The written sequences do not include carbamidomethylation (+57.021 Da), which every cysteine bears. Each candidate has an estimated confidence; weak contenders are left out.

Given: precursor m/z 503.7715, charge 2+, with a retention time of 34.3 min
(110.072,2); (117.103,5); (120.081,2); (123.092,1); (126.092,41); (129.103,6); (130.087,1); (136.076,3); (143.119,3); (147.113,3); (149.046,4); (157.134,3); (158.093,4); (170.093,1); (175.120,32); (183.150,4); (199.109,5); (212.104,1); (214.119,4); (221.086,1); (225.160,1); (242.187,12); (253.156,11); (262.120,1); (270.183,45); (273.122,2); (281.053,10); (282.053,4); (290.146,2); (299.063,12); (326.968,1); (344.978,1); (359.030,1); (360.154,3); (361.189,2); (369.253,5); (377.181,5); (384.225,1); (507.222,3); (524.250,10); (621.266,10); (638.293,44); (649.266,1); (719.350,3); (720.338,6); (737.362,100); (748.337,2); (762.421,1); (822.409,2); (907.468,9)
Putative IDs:
1. [+42.0106]-VKVNFSDR: 0.85
2. VK[+42.0106]VNFSDR: 0.15
Monoisotopic mass: 1005.5243 Da
Precursor error: +4.1 ppm
Backbone bonds with an ion: 6 of 7
Protein's organism: Homo sapiens
Order not fixed by the main ion series: V1-K2
Ion assignments (first sequence):
(110.072,2) = unknown; (117.103,5) = unknown; (120.081,2) = F immonium; (123.092,1) = unknown; (126.092,41) = unknown; (129.103,6) = unknown; (130.087,1) = unknown; (136.076,3) = unknown; (143.119,3) = unknown; (147.113,3) = unknown; (149.046,4) = unknown; (157.134,3) = unknown; (158.093,4) = y1-NH3; (170.093,1) = unknown; (175.120,32) = y1; (183.150,4) = unknown; (199.109,5) = unknown; (212.104,1) = unknown; (214.119,4) = int. VN; (221.086,1) = unknown; (225.160,1) = unknown; (242.187,12) = a2; (253.156,11) = b2-NH3; (262.120,1) = int. NF; (270.183,45) = b2; (273.122,2) = y2-NH3; (281.053,10) = unknown; (282.053,4) = unknown; (290.146,2) = y2; (299.063,12) = unknown; (326.968,1) = unknown; (344.978,1) = unknown; (359.030,1) = unknown; (360.154,3) = y3-NH3; (361.189,2) = int. VNF; (369.253,5) = b3; (377.181,5) = y3; (384.225,1) = unknown; (507.222,3) = y4-NH3; (524.250,10) = y4; (621.266,10) = y5-NH3; (638.293,44) = y5; (649.266,1) = unknown; (719.350,3) = y6-H2O; (720.338,6) = y6-NH3; (737.362,100) = y6; (748.337,2) = unknown; (762.421,1) = unknown; (822.409,2) = unknown; (907.468,9) = unknown

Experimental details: Organism(s): Homo sapiens. The protein sample was treated with trypsin for digestion. MS2 fragmentation method: HCD.